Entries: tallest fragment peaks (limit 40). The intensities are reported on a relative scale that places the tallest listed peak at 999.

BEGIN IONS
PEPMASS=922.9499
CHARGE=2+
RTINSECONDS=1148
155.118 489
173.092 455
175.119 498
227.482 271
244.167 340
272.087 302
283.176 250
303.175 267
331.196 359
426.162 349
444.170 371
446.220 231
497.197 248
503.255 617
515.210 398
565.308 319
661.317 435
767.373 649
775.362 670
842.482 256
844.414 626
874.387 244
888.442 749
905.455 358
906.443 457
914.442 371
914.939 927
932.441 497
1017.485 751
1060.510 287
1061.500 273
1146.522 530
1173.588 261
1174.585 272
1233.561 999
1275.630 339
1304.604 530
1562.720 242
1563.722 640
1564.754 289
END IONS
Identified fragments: b1 at 155.118, y1 at 175.119, b2 at 283.176, y2 at 303.175, internal DAEQ at 444.170, y4 at 503.255, b6-H2O at 767.373, prec-NH3 2+ at 914.442, y9 at 932.441, y10 at 1060.510, y11 at 1173.588, y11 iso1 at 1174.585, y14 at 1562.720
Call: [+26.0157]-KQC[+57.0215]QTLQGSVADAEQR
ID confidence: strong
Runners-up: none close
Monoisotopic mass: 1843.8847 Da | Intensity explained: 29% | Cleavages seen: 8 of 15 | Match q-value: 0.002 | From protein: KRT4 protein (KRT4, A4IFP2) | Position in protein: 384-399 | Stretches of unproven order: C3-T5, G8-D12, A13-E14

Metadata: The sample is from Bos taurus. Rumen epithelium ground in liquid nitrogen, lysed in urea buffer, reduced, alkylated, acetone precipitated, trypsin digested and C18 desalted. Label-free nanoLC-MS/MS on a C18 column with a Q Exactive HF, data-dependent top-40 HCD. The digestion used trypsin. Recorded with HCD fragmentation (instrument: Q Exactive HF).